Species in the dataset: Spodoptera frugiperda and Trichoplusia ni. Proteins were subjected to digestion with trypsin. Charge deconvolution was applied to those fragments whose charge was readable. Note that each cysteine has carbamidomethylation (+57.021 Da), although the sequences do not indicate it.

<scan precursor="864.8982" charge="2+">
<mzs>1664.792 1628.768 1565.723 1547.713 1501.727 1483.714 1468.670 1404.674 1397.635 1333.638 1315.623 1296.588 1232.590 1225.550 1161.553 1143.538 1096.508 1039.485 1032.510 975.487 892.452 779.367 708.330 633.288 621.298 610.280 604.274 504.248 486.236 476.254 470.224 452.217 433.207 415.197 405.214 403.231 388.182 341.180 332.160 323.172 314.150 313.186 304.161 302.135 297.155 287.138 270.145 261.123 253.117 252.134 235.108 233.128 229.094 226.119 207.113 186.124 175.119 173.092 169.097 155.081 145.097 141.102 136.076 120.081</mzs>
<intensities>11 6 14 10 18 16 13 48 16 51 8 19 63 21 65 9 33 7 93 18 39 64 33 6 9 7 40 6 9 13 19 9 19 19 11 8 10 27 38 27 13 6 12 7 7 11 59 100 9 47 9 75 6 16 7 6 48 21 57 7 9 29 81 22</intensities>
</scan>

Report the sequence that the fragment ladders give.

The precursor ion at m/z 864.8982 carries charge 2+, so its neutral mass is 1727.782 Da.

y series, read from the C-terminus, starting from water plus a proton (19.018):
y1 175.119: +156.101 = R
y2 304.161: +129.042 = E
y3 403.231: +99.070 = V
y(n) 621.298: +218.067 = a gap (could be A + M(+15.99), or M + S, in either order)
y(n) 708.330: +87.032 = S
y(n) 779.367: +71.037 = A
y(n) 892.452: +113.085 = L/I
y(n) 1039.485: +147.033 = M(+15.99)
y(n) 1096.508: +57.023 = G
y(n) 1225.550: +129.042 = E
y(n) 1296.588: +71.038 = A
y(n) 1397.635: +101.047 = T
y(n) 1468.670: +71.035 = A
y(n) 1565.723: +97.053 = P
Last y ion to MH+: 163.07 = Y

Beginning at a proton (1.007), read the b ions from the N-terminus:
b2 261.123: +260.116 = a gap (could be L/I + M(+15.99), or P + Y, in either order)
b3 332.160: +71.037 = A
b4 433.207: +101.047 = T
b5 504.248: +71.041 = A
b6 633.288: +129.040 = E

Combined: YPATAEGM[Oxidation]LAS<218.067>VER. These steps give only the mass of each gap. L stands for leucine or isoleucine, which have the same mass.

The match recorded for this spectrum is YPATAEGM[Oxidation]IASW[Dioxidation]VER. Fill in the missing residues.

- W[Dioxidation]: calculated 218.069, observed 218.067
Whole peptide: calculated 1727.782 Da, measured 1727.782.

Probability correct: 90%
Marked peaks: 136.076 -> imm. Y, 141.102 -> internal-PA-CO, 145.097 -> internal-AT-CO, 155.081 -> internal-AT-H2O, 169.097 -> internal-PA, 173.092 -> internal-AT, 175.119 -> y1, 233.128 -> a2, 252.134 -> internal-PAT-H2O, 261.123 -> b2, 270.145 -> internal-PAT, 287.138 -> y2-NH3, 302.135 -> internal-TAE, 304.161 -> y2, 314.150 -> b3-H2O, 332.160 -> b3, 341.180 -> internal-PATA, 403.231 -> y3, 405.214 -> a4, 415.197 -> b4-H2O, 433.207 -> b4, 470.224 -> internal-PATAE, 476.254 -> a5, 486.236 -> b5-H2O, 504.248 -> b5, 604.274 -> y4-NH3, 621.298 -> y4, 633.288 -> b6, 708.330 -> y5, 779.367 -> y6, 892.452 -> y7, 975.487 -> y8-CH4SO, 1032.510 -> y9-CH4SO, 1039.485 -> y8, 1096.508 -> y9, 1161.553 -> y10-CH4SO, 1225.550 -> y10, 1232.590 -> y11-CH4SO, 1296.588 -> y11, 1333.638 -> y12-CH4SO, 1397.635 -> y12, 1404.674 -> y13-CH4SO, 1468.670 -> y13, 1501.727 -> y14-CH4SO, 1547.713 -> y14-H2O, 1565.723 -> y14